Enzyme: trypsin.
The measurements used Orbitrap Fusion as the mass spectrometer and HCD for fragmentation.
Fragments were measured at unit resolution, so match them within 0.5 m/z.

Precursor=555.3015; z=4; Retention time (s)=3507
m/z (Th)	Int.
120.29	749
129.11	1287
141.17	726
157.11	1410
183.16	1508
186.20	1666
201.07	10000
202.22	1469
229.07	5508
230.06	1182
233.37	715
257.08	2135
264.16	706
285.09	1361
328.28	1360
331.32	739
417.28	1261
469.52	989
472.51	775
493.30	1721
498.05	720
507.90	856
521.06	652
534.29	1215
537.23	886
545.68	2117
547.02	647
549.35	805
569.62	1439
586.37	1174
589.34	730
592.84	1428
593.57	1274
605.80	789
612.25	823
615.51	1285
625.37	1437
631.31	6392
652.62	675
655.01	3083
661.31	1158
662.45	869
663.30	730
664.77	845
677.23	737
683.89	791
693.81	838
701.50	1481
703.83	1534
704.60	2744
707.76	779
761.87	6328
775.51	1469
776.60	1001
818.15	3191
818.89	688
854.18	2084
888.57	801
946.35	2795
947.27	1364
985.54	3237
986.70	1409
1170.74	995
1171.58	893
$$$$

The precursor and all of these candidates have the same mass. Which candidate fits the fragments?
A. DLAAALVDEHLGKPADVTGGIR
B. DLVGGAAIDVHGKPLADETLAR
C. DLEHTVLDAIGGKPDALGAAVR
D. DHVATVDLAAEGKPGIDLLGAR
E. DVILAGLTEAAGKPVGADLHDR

B
Matched b and y fragment ions: 6 for A, 21 for B, 6 for C, 3 for D and 8 for E.

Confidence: very high
Annotated peaks:
* 157.11 = y1-H2O
* 201.07 = a2
* 229.07 = b2
* 328.28 = b3
* 493.30 = y9++
* 569.62 = y16+++
* 589.34 = y5
* 612.25 = y18+++
* 631.31 = y19+++
* 703.83 = y13++
* 761.87 = y14++
* 775.51 = y7
* 818.15 = y15++
* 888.57 = y8
* 946.35 = y19++
* 985.54 = y9
* 986.70 = y9 iso1
* 1170.74 = y11
* 1171.58 = y11 iso1